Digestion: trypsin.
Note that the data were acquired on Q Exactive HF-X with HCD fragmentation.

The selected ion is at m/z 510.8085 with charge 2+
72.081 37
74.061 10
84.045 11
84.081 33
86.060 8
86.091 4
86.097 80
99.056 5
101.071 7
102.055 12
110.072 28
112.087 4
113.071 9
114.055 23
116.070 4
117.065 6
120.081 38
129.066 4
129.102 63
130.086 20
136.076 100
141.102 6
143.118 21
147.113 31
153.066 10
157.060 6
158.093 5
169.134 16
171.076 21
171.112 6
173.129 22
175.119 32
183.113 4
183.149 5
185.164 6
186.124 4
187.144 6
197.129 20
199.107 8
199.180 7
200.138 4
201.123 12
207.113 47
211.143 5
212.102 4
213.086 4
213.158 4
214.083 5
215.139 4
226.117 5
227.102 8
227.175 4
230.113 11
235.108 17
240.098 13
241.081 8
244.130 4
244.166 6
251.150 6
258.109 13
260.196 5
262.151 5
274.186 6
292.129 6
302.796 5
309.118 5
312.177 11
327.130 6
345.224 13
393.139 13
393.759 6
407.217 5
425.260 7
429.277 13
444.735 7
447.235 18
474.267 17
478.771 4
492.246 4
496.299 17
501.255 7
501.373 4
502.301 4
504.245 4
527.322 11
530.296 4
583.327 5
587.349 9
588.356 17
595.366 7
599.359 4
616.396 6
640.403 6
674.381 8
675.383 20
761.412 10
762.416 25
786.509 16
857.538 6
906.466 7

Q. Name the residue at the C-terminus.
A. Lysine, written K.

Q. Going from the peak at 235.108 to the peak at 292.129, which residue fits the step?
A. Observed difference: 57.021. Matching residue: glycine (G). Residue mass: 57.021.

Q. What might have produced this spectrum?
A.
* YAGLDKLIK, 99%

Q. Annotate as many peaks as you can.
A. K-NH3 immonium (84.08), L/I immonium (86.10), y1-H2O (129.10), y1-NH3 (130.09), Y immonium (136.08), y1 (147.11), a2 (207.11), b2 (235.11), y2 (260.20), b3 (292.13), y7^2 (393.76), y8^2 (429.28), y4 (501.37), prec-NH3^2 (502.30), y5 (616.40), b7 (761.41), y7 (786.51), y8 (857.54)